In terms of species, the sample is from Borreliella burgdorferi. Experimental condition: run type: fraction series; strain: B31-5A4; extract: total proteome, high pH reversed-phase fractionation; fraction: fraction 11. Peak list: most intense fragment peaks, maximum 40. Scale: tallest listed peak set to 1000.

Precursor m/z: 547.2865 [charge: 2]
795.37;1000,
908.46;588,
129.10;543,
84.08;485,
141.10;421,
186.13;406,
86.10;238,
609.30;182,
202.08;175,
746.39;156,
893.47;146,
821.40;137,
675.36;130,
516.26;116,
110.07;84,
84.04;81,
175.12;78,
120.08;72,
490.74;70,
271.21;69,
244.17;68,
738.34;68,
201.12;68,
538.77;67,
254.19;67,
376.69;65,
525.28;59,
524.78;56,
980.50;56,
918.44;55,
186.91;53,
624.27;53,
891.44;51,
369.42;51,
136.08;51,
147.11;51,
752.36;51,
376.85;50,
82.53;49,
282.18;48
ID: unassigned
Observed mass: 1092.558 Da